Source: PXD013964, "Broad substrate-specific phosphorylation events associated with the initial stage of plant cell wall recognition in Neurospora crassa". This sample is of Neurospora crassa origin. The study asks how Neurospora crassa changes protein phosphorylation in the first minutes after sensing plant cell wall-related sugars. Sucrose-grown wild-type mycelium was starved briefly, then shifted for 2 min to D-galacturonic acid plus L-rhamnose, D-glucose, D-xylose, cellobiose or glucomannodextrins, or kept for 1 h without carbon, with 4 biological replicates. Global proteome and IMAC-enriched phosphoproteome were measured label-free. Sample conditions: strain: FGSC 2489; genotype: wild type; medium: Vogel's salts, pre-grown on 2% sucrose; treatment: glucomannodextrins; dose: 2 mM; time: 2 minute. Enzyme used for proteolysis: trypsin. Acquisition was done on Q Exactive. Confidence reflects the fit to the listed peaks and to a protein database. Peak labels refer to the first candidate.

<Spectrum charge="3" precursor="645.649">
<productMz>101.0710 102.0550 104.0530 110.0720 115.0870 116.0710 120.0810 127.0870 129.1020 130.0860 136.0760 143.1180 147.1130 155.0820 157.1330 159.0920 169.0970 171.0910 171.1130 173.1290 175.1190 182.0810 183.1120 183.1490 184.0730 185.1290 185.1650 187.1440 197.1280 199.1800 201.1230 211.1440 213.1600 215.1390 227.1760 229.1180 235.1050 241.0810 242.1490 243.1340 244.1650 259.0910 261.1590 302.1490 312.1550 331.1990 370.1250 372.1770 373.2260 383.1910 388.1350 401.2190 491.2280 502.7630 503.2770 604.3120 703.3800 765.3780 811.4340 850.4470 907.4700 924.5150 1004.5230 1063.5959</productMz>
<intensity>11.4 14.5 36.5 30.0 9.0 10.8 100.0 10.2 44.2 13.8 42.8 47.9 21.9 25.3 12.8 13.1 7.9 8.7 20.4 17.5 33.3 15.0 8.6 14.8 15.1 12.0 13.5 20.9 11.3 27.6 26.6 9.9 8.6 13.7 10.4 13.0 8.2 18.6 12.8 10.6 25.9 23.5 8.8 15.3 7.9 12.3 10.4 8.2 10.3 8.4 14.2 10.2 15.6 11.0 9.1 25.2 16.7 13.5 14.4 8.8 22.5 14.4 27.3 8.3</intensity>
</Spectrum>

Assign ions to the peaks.
- y1 +K, 147.1130
- y2 +P, 244.1650
- y3 +S, 331.1990
- y4 +C(+57.02), 491.2280
- y5 +L, 604.3120
- y6 +V, 703.3800
- y7 +F, 850.4470
- y8 +G, 907.4700
- y9 +P, 1004.5230
- y9++, 502.7630
- b2 +GI, 171.1130
- y1-H2O, 129.1020
- y1-NH3, 130.0860
- a2, 143.1180
- internal-PGF, 302.1490
- internal-EEE-H2O, 370.1250
- internal-IEE, 372.1770
- internal-EEE, 388.1350
- internal-PGFV, 401.2190
- Imm-E, 102.0550
- Imm-M, 104.0530
- Imm-F, 120.0810

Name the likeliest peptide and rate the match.
1. GIEEEEIMPGFVLC(+57.02)SPK, probability 99%

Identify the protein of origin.
Elongation factor 1-alpha (NCU04790, V5IKU8), residues 595 to 611.